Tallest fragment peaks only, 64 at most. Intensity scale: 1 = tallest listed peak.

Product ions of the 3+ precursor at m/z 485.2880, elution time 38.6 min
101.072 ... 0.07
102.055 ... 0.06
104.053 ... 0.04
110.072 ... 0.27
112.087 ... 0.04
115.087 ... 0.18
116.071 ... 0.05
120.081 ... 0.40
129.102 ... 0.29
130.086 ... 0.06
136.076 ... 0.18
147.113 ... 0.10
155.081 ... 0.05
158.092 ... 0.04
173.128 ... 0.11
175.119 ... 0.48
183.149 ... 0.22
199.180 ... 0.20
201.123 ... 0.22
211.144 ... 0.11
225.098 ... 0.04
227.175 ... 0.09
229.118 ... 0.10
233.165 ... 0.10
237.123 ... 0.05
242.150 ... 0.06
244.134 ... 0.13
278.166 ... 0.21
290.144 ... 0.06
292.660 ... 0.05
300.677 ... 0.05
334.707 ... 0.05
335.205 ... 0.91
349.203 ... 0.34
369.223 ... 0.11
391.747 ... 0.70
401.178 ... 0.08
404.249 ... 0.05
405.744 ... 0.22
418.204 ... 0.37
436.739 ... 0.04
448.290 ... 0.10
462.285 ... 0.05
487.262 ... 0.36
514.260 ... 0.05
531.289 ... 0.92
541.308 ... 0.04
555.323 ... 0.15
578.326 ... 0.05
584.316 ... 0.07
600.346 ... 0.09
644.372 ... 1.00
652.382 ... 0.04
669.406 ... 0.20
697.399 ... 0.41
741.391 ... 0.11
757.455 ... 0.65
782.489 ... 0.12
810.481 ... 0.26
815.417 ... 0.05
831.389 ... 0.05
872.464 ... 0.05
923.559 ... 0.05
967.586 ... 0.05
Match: SKRDPIIILQDR, 99%
Formula: C63H112N20O19
Mass error: +0.6 ppm
Source protein: Pyruvate dehydrogenase E1 component subunit alpha, testis-specific form, mitochondrial (PDHA2, P29803)
Neutral mass: 1452.842 Da
Annotated peaks: Imm-Q 101.072; Imm-R-17 112.087; y1-17 158.092; y1 175.119; PI-28 internal 183.149; II-28 internal 199.180; PI internal 211.144; II internal 227.175; LQ internal 242.150; b4^2+ 244.134; y2 290.144; b5^2+ 292.660; b6^2+ 349.203; y3-17 401.178; b7^2+ 405.744; y3 418.204; b8^2+ 462.285; b4 487.262; y4-17 514.260; y4 531.289; b5 584.316; y5 644.372; a6 669.406; b6 697.399; y6 757.455; a7 782.489; b7 810.481; b8 923.559; y8 967.586

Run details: Species sampled: Homo sapiens. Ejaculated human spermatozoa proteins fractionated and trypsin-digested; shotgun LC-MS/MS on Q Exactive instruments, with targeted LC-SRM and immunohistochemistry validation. Sample conditions: material: ejaculated spermatozoa. The peptides come from proteins digested with trypsin. Tandem mass spectra were obtained by HCD.